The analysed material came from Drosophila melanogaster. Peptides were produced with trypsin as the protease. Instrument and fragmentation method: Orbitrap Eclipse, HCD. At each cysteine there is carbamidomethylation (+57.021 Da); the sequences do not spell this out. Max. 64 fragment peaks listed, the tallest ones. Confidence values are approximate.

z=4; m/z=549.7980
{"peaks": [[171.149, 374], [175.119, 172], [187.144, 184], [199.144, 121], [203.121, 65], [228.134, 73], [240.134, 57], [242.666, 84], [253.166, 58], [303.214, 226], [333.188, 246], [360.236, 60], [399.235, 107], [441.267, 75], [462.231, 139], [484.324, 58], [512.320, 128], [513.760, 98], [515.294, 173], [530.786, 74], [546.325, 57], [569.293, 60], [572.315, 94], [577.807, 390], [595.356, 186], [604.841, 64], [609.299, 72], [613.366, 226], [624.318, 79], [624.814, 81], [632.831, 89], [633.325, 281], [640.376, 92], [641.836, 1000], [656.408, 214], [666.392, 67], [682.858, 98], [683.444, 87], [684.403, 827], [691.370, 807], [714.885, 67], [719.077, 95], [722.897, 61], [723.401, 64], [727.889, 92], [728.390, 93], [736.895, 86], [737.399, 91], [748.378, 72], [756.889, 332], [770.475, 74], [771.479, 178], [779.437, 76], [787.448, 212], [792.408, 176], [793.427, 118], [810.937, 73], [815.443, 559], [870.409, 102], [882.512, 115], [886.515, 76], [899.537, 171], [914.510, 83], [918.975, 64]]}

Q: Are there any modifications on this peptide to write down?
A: No modification to report.

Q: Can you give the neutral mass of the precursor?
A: It is 2195.163 Da, since (m/z − 1.00728) × 4 gives that value.

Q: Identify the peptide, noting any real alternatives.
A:
#1 IRELTAMVQKRFNFETGR (0.99)

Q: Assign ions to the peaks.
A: 175.119: y1 | 228.134: internal VQ | 253.166: b2-17 | 333.188: y3 | 399.235: b3 | 462.231: y4 | 484.324: a4 | 512.320: b4 | 513.760: y8^2 | 569.293: y9-17^2 | 577.807: y9^2 | 595.356: b5-18 | 609.299: y5 | 613.366: b5 | 632.831: y10-18^2 | 633.325: y10-17^2 | 641.836: y10^2 | 656.408: a6 | 666.392: b6-18 | 682.858: y11-17^2 | 684.403: b6 | 691.370: y11^2 | 748.378: y12-17^2 | 756.889: y12^2 | 787.448: a7 | 792.408: y13^2 | 815.443: b7 | 870.409: y7 | 886.515: a8 | 914.510: b8

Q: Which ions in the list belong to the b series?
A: b3, b4, b5, b6, b7 and b8.

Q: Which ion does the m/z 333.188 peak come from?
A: That's y3 at m/z 333.188, in other words the last 3 residues (TGR), charge 1+.

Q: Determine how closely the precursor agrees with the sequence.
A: Computed m/z 549.7981, giving -0.2 ppm error.